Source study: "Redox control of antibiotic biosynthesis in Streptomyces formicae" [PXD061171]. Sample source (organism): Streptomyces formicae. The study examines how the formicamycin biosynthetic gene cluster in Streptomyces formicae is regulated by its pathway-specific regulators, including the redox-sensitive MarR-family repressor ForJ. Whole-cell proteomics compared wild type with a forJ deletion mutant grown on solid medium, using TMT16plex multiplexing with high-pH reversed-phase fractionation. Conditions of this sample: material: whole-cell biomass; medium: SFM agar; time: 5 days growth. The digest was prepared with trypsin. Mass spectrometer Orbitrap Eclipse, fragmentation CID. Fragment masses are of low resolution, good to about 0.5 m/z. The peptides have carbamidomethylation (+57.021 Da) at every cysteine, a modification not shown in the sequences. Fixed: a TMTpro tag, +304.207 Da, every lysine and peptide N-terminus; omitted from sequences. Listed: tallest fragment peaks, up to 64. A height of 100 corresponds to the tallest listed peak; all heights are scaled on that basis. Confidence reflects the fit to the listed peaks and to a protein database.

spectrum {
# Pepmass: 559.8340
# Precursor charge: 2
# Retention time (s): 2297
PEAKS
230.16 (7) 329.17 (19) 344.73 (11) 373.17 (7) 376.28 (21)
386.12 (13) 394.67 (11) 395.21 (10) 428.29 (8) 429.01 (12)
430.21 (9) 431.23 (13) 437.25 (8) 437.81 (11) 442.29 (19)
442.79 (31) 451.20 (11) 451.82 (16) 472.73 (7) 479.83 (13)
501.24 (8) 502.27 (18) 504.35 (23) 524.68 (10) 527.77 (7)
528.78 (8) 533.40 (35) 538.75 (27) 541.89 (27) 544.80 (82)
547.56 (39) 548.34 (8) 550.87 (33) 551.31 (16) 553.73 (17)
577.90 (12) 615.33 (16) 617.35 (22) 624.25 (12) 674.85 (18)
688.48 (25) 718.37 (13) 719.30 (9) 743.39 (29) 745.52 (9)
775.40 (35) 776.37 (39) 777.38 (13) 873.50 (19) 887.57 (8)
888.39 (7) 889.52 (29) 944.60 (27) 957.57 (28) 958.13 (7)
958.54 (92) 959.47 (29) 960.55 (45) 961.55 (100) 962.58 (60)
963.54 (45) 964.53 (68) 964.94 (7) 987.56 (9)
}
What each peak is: y4+ (431.23), y5+ (502.27), y6+ (615.33), y7+ (743.39), b1+ (376.28), b2+ (504.35), b3+ (617.35), b4+ (688.48), b5+ (745.52), b6+ (873.50), b7+ (944.60), precursor-H2O++ (550.87)
Matches:
1. AQIAGQAR | 90%
Modifications: only the fixed ones | Share of listed intensity explained: 18% | Bond coverage: 7 of 7 | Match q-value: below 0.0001 | Organism: Streptomyces formicae | Stretches of unproven order: none